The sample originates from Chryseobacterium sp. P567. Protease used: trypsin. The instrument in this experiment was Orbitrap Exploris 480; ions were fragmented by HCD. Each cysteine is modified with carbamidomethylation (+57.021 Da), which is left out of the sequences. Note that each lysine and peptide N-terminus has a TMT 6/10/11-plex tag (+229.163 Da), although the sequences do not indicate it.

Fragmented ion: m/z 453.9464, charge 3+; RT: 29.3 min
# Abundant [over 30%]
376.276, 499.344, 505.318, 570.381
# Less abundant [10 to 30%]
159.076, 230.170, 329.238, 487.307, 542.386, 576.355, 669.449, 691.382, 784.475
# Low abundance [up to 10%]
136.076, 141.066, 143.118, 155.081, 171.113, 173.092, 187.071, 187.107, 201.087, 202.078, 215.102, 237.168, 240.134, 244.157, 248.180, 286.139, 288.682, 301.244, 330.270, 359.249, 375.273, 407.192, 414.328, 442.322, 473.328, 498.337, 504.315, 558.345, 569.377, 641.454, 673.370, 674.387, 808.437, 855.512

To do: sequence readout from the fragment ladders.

The precursor at m/z 453.9464, charge 3+, has a neutral mass of 1358.817 Da.

y ladder, starting at 19.018 for water plus a proton, read from the C-terminus:
y1 376.276: +357.258 = K(+229.16)
y2 505.318: +129.042 = E
y3 576.355: +71.037 = A
y4 691.382: +115.027 = D
Last y -> MH+ (whole peptide): 668.44 = a gap, left open

In the b series, reading runs from the N-terminus and begins at a proton (1.007):
b1 329.238: +328.231 = V with the terminal +229.16
b2 442.322: +113.084 = L/I
b3 499.344: +57.022 = G
b4 570.381: +71.037 = A
b5 669.449: +99.068 = V
b6 784.475: +115.026 = D
b7 855.512: +71.037 = A
Step from the last b ion to MH+ less water: 486.30 = a gap that fits E + K(+229.16) (order open)

So the match is VLGAVDAEK, and its mass works out to 1358.818 Da. Telling L from I takes more than these masses.

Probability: 0.99
Ion assignments:
b4: 570.381
y1: 376.276
b3: 499.344
y2: 505.318
y3: 576.355
b6: 784.475
y4: 691.382
a4: 542.386
tag ion: 230.170
internal-DA-CO: 159.076
b1: 329.238
b5: 669.449
y2-H2O: 487.307
b2: 442.322
internal-VD: 215.102
y2-H2O(2+): 244.157
a1: 301.244
internal-DA: 187.071
internal-AE-CO: 173.092
y4-H2O: 673.370
a5: 641.454
internal-AE: 201.087
internal-VD-CO: 187.107
internal-LG-CO: 143.118
internal-AVD: 286.139
y3-H2O: 558.345
b7: 855.512
a2: 414.328
y1-NH3: 359.249
internal-LG: 171.113
y3(2+): 288.682